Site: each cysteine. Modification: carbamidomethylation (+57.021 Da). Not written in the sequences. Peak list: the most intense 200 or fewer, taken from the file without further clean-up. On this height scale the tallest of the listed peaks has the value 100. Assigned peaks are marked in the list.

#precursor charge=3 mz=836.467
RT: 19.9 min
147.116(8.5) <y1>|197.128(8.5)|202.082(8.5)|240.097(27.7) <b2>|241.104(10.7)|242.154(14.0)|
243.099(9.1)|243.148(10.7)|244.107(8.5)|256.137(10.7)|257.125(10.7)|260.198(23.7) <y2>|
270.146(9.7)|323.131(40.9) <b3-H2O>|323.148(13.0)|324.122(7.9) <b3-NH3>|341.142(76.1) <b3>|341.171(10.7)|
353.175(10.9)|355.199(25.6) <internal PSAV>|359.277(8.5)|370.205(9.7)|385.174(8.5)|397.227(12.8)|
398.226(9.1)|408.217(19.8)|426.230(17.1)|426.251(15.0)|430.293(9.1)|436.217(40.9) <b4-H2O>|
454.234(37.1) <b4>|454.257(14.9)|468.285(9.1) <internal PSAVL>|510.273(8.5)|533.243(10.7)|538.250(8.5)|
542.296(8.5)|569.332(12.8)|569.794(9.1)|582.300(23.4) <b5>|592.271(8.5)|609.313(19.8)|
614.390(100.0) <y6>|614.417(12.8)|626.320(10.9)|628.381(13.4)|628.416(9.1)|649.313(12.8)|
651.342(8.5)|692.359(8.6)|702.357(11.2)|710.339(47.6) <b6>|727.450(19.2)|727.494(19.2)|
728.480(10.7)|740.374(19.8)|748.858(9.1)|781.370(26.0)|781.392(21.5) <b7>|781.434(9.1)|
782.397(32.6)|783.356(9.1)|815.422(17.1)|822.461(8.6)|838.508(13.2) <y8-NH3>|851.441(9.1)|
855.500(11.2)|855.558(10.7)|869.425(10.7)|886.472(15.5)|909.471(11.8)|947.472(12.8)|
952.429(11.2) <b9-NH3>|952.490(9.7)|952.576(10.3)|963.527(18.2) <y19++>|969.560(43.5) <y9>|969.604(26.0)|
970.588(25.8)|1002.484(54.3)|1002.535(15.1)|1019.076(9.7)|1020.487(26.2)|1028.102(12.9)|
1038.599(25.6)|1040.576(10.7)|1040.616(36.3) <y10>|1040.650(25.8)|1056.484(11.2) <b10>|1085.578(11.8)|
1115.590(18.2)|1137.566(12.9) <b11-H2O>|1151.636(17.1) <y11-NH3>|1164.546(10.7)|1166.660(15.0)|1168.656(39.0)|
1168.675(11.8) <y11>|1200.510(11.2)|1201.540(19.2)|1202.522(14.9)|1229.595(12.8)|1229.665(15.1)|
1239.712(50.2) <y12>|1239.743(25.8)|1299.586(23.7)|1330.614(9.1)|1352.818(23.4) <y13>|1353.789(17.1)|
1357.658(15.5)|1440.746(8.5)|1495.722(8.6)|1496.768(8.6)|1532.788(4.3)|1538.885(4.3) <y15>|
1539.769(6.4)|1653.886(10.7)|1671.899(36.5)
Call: (pyro)-QQTLQQASTSVLAQANQLPSAVLK 90%
Theoretical neutral mass: 2506.3391 Da
Cleavages seen: 16 of 23
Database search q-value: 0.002
Precursor neutral mass: 2506.379 Da
Order not shown by the fragments: Q1-Q2, S8-T9, N16-L18, P19-V22

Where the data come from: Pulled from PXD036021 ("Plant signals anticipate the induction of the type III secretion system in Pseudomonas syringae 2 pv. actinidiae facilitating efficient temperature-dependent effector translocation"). The material is from Pseudomonas syringae. Digestion of the proteins employed trypsin. These spectra were measured on TripleTOF 5600.